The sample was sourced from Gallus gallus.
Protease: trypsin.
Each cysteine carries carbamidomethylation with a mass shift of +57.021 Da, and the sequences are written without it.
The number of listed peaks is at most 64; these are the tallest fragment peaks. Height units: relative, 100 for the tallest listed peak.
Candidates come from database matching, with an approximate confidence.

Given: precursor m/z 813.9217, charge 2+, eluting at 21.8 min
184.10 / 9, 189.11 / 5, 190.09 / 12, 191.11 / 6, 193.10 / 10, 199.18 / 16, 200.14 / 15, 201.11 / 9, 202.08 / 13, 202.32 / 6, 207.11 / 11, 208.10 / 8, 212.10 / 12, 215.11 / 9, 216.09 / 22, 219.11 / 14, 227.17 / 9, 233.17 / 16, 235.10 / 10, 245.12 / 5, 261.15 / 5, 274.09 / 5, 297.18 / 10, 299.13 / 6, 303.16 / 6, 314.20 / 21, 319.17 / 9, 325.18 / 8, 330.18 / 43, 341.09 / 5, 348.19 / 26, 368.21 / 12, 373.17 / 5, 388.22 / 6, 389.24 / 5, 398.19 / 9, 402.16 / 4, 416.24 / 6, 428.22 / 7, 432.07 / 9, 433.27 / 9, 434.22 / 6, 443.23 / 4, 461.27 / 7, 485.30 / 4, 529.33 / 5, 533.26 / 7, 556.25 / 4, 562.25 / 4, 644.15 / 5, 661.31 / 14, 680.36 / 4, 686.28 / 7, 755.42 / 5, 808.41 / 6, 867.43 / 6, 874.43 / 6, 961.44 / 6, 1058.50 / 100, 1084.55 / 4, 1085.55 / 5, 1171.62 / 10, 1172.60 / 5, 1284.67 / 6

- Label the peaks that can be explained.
    389.24 y3 +LEK
  680.36 y5 +QY
  808.41 y6 +Q
  461.27 y7^2 +I
  1084.55 y8 +Y
  219.11 b2 +FA
  1058.50 b9-NH3
  191.11 a2
  533.26 internal-YIQQ
  1085.55 y8 isotope

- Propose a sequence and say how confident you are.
  1) FAPNIYIQQYLEK, probability 0.99

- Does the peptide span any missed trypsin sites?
  Zero.